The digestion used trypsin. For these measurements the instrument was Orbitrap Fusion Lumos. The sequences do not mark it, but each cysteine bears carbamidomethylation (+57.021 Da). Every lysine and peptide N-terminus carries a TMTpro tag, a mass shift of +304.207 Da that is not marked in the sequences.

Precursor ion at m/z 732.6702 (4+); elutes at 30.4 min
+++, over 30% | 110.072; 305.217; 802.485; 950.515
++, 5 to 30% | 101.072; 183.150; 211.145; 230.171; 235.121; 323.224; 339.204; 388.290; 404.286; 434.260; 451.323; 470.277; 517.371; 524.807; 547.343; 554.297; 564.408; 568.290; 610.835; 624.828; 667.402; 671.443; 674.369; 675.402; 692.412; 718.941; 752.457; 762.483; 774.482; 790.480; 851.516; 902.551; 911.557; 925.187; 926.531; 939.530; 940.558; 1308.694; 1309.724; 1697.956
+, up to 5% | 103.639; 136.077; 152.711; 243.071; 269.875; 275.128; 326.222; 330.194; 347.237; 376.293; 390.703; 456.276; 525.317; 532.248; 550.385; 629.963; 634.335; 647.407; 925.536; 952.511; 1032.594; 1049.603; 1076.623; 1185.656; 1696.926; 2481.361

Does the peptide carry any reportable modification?
Negative.

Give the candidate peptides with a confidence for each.
- VLPGMHHPIQMKPADSEK (99%)

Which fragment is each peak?
immonium Q 101.072 | immonium H 110.072 | int(LP-CO) 183.150 | int(LP) 211.145 | int(HP) 235.121 | int(HH) 275.128 | tag ion 305.217 | int(PIQ) 339.204 | a1 376.293 | b1 404.286 | y1 451.323 | b6++ 470.277 | b2 517.371 | y3 667.402 | b4 671.443 | b13+++ 692.412 | b5 802.485 | int(PIQMK) 902.551 | a6 911.557 | y11++ 926.531 | b6 939.530 | y6 950.515 | b7 1076.623

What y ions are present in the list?
y1, y3, y6 and y11.

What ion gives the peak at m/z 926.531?
The ion observed at m/z 926.531 is y11++. It represents the last 11 residues (PIQMKPADSEK), charge 2+.

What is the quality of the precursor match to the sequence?
From the calculated m/z, 732.6658, an error of +5.9 ppm follows.

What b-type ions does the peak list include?
b1, b2, b4, b5, b6, b7 and b13.